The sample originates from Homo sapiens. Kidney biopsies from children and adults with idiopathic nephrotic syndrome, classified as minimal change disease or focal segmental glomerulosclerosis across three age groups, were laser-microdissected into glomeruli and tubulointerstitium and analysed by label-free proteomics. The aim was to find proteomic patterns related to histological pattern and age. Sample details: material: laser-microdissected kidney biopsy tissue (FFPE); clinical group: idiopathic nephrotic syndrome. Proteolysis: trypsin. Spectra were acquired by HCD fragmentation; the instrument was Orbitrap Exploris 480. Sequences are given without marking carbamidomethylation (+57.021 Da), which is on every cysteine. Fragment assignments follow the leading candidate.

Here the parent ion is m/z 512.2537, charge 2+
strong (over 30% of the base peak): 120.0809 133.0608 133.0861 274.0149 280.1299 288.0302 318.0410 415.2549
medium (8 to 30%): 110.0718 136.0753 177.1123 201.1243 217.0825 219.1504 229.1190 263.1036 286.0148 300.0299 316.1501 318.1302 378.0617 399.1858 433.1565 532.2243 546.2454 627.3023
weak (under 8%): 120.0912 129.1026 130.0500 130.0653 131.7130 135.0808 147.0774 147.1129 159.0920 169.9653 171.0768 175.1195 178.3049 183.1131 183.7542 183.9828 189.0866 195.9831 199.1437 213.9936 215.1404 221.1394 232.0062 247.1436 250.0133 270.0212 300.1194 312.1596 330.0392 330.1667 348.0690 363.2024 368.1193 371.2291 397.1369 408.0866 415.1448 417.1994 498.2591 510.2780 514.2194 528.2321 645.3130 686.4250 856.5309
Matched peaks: y1 = 133.0608, y2 = 280.1299, b2 = 229.1190, b3 = 330.1667, b4 = 417.1994, b5 = 546.2454, b6 = 645.3130, y2-NH3 = 263.1036, b3-H2O = 312.1596, b4-H2O = 399.1858, b5-H2O = 528.2321, b6-H2O = 627.3023, a2 = 201.1243, internal-TSE-H2O = 300.1194, internal-SEV = 316.1501, internal-TSE = 318.1302, internal-DTSE = 433.1565, imm. F = 120.0809
Peptide call: LDTSEVVFN (confidence 99%)
Mods: none | Calculated mass: 1022.4920 Da | Matched intensity: 40% | Backbone bonds with an ion: 7 of 8 | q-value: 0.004 | Species: Homo sapiens